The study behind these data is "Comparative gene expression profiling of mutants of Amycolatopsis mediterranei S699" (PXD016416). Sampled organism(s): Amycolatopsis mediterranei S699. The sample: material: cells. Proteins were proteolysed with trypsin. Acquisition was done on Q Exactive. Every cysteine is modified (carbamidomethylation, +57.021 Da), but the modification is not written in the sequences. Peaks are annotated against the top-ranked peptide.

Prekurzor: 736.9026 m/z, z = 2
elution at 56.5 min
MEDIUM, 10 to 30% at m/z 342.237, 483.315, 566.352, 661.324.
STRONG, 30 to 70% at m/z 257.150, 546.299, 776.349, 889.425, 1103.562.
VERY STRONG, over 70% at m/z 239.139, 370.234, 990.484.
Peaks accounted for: 546.299 [y5], 661.324 [y6], 776.349 [y7], 889.425 [y8], 990.484 [y9], 1103.562 [y10], 257.150 [b2], 370.234 [b3], 483.315 [b4], 239.139 [b2-H2O], 566.352 [b5-H2O], 342.237 [a3]
Potential peptides:
1. (ac)-TLLLTLDDGSVQR 99%
Modifications: acetylation on the N-terminus | Formula: C63H109N17O23 | Theoretical neutral mass: 1471.7882 Da | Precursor mass error: +1.6 ppm | Intensity explained: 100% | Bond coverage: 7 of 12 | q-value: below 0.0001 | Protein: DUF3027 domain-containing protein (RAM_43555, A0A9R0P6D2) | Position in protein: 2-14 | Species: Amycolatopsis mediterranei